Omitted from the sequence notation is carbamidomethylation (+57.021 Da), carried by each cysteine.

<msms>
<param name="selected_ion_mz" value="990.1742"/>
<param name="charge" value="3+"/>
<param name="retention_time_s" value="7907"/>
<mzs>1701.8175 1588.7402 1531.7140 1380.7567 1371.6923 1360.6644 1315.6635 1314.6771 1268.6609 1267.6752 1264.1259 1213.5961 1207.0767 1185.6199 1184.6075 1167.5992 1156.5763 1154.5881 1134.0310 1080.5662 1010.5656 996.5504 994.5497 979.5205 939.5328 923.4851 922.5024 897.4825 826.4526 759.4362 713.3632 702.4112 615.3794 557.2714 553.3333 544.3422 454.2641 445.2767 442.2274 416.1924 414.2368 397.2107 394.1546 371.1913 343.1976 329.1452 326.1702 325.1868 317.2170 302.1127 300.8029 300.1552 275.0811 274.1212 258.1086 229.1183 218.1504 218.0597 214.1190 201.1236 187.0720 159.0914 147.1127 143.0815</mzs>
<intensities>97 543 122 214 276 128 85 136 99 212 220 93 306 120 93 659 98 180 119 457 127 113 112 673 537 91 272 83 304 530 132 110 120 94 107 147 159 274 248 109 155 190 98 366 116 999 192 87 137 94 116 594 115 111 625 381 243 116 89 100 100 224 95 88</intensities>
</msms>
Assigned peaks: 147.1127 y1 +K, 218.1504 y2 +A, 317.2170 y3 +V, 445.2767 y4 +Q, 544.3422 y5 +V, 615.3794 y6 +A, 702.4112 y7 +S, 759.4362 y8 +G, 922.5024 y9 +Y, 979.5205 y10 +G, 1080.5662 y11 +T, 1167.5992 y12 +S, 1314.6771 y13 +F, 1371.6923 y14 +G, 1531.7140 y15 +C, 1588.7402 y16 +G, 1701.8175 y17 +I, 1264.1259 y24(2+), 229.1183 b2 +ID, 300.1552 b3 +A, 371.1913 b4 +A, 442.2274 b5 +A, 994.5497 b10, 1154.5881 b11 +C, 1267.6752 b12 +L, 1380.7567 b13 +I, 1134.0310 b22(2+), 343.1976 y7-NH3(2+), 1207.0767 y23-NH3(2+), 201.1236 a2, 414.2368 a5, 143.0815 internal AA, 187.0720 internal DA, 214.1190 internal AAA, 218.0597 internal GC, 258.1086 internal DAA, 274.1212 internal CL, 275.0811 internal GCG, 326.1702 internal PLD, 329.1452 internal DAAA, 397.2107 internal APLD, 454.2641 internal PLDK, 553.3333 internal PLDKV, 713.3632 internal PLDKVC
Rank 1: IDAAAPLDKVCLIGCGFSTGYGSAVQVAK
Posterior probability: 0.90
Elemental formula: C130H210N34O41S2
Calculated mass: 2967.4834 Da
Precursor mass error: +5.8 ppm
Share of listed intensity explained: 80%
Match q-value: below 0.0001
Measured neutral mass: 2967.501 Da

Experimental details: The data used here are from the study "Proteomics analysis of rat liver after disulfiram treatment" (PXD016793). Taxonomy: Rattus norvegicus. Sample details: strain: Sprague-Dawley; material: liver; treatment: none (standard diet alone); dose: 0 mg/kg body weight; medium: standard diet; time: 12 weeks. Proteins were cut into peptides with trypsin. These are HCD spectra acquired on Q Exactive.